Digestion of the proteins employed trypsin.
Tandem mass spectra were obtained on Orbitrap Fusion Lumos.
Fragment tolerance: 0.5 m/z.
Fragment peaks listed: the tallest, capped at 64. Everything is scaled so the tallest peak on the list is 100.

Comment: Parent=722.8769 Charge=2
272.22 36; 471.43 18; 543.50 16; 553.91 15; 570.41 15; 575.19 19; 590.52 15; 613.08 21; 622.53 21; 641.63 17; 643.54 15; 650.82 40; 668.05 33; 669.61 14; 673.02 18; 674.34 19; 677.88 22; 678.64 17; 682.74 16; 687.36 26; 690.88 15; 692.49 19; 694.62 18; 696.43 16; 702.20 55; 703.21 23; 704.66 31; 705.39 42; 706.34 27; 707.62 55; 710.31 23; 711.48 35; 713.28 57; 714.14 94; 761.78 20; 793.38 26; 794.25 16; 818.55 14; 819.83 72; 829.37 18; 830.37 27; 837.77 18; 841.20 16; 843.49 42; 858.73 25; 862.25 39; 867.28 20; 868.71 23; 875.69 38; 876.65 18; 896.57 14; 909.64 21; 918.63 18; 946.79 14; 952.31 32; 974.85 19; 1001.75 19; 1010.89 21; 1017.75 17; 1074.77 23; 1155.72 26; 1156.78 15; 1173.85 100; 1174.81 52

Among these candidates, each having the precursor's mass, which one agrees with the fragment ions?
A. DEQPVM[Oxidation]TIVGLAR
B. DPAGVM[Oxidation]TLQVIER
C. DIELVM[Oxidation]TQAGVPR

Selected: C, DIELVM[Oxidation]TQAGVPR. Ion matches (b and y): 1 for A, 1 for B and 10 for C.

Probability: 99%
Fragment annotation:
mz,ion
272.22,y_2
471.43,b_4
570.41,b_5
714.14,p-H2O++
818.55,b_7
875.69,y_8
876.65,y_8 isotope
946.79,b_8
974.85,y_9
1017.75,b_9
1074.77,b_10
1155.72,b_11-H2O
1173.85,b_11
1174.81,b_11 isotope